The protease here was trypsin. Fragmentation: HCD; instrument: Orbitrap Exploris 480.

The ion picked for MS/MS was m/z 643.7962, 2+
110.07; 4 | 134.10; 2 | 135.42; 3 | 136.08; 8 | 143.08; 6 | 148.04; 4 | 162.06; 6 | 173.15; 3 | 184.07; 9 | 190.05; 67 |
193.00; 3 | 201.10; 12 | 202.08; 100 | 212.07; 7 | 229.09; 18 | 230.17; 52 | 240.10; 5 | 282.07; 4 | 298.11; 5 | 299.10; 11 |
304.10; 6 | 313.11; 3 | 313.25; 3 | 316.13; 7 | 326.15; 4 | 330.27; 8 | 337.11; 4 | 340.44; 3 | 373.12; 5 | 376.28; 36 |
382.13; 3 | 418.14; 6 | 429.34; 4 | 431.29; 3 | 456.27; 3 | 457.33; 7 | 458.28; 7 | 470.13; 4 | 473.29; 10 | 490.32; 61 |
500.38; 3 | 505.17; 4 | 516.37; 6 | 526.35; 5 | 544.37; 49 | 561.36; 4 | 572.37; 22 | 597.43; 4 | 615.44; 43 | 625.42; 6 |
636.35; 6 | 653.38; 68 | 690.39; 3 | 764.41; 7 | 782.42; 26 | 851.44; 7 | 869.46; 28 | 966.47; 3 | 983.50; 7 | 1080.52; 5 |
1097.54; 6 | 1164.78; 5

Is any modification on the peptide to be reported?
Yes, the following: acetylation on the N-terminus, oxidation on M1 and a TMT 6/10/11-plex tag on K8.

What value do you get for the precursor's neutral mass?
The neutral mass is 1285.578 Da, from (m/z − 1.00728) × 2.

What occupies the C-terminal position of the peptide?
Lysine [K].

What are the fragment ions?
y1 +K[TMT6plex] 376.28, y2 +N 490.32, y3 +Y 653.38, y4 +E 782.42, y5 +S 869.46, y6 +N 983.50, y7 +N 1097.54, b1 +[Acetyl]-M[Oxidation] 190.05, b2 +N 304.10, b3 +N 418.14, b4 +S 505.17, y2-NH3 473.29, y3-NH3 636.35, y4-H2O 764.41, y5-H2O 851.44, y6-NH3 966.47, y7-NH3 1080.52, b2-CH4SO 240.10, a1 162.06, internal-NN-CO 201.10, internal-NN 229.09, internal-NNS-H2O 298.11, internal-NNS 316.13, imm(Y) 136.08, whole tag 230.17

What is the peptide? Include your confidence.
1. [Acetyl]-M[Oxidation]NNSEYNK[TMT6plex] (confident)